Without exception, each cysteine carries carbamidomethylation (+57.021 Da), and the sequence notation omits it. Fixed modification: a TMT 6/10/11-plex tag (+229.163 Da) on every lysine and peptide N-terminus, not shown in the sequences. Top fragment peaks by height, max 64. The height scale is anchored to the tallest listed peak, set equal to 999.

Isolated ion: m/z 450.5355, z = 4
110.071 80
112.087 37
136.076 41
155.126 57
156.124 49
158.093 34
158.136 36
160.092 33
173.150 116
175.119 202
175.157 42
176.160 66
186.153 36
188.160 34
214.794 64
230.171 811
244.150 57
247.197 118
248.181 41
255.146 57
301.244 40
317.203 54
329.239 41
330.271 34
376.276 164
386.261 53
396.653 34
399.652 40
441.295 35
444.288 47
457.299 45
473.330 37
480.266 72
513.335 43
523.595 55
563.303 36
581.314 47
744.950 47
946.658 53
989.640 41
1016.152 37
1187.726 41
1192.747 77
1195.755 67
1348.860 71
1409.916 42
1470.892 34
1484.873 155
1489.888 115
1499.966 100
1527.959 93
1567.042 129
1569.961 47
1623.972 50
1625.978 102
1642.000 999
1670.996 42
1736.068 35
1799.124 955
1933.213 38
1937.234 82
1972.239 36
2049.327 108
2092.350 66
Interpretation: VQNKGQGKPR 90%
Elemental formula: C70[13C]12H142N21[15N]3O20; Mass error: -0.9 ppm; Intensity explained: 37%; Bond coverage: 4 of 9; Protein: U3 small nucleolar ribonucleoprotein protein MPP10 (MPHOSPH10, O00566); Measured neutral mass: 1798.113 Da
Annotation: 175.119 is y1, 1470.892 is y9, 329.239 is b1, 457.299 is b2, 1527.959 is b8, 158.093 is y1-17, 255.146 is y2-17, 301.244 is a1, 1499.966 is a8, 1799.124 is parent, 112.087 is imm R-17, 230.171 is cleaved tag

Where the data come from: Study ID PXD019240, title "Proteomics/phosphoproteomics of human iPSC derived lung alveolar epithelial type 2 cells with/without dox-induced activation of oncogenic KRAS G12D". The sample material stems from Homo sapiens. Sample conditions: strain: iPSC line with NKX2-1 GFP and SFTPC tdTomato reporters; material: iPSC-derived alveolar epithelial type 2 cells; genotype: doxycycline-inducible KRAS G12D in AAVS1; extract: phosphopeptide enrichment; tmt mix: doxycycline vs vehicle. Cleaved with trypsin. Instrument used: Q Exactive HF-X. The software merged each recognised isotope cluster into one peak at charge 1.